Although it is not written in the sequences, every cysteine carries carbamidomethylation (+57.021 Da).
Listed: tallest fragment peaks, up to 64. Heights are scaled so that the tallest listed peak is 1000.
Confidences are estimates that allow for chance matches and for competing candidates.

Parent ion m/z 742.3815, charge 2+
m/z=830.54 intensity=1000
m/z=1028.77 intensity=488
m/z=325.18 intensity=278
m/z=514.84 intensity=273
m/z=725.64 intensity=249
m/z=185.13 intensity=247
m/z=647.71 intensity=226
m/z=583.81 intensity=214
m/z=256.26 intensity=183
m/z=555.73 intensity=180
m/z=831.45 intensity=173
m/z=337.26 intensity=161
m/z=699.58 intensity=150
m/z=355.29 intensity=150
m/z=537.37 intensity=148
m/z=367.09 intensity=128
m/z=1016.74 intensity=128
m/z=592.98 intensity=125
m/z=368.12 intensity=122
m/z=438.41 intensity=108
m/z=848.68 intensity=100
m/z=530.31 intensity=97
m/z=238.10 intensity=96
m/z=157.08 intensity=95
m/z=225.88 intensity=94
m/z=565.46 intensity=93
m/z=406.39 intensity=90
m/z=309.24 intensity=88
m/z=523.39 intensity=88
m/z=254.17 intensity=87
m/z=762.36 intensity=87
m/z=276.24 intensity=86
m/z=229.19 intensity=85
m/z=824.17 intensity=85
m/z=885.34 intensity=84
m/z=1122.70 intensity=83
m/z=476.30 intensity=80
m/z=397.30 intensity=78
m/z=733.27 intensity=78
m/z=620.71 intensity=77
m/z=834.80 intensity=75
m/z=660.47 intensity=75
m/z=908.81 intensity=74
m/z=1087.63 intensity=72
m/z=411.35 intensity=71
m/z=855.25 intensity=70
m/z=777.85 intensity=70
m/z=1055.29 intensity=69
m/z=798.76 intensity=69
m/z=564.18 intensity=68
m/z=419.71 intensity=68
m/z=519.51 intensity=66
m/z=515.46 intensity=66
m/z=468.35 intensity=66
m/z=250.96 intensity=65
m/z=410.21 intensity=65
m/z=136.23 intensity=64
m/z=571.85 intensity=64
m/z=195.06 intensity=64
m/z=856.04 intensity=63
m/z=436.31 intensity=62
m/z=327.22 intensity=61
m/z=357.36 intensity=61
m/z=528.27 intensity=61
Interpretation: LDAPASVPWAAETR
Certainty: 0.99
Other possibilities: none found
Error: +1.2 ppm; Share of listed intensity explained: 25%; Cleavages seen: 7 of 13; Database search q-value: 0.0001; Observed mass: 1482.748 Da; Order not shown by the fragments: L1-D2, S6-V7, P8-A10, A11-E12, T13-R14
Fragment assignments:
229.19	b2
276.24	y2
397.30	b4
468.35	b5
476.30	y4
537.37	b6-18
592.98	y11(2+)
830.54	y7
831.45	y7+i
1016.74	y9
1087.63	y10

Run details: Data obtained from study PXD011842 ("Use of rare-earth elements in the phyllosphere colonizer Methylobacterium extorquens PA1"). This one is from Methylorubrum extorquens PA1. Sample details: strain: PA1; material: bacterial cells. Protease for the digest: trypsin. Acquisition details: instrument Orbitrap Fusion, fragmentation HCD. MS2 resolution: low (0.5 m/z tolerance).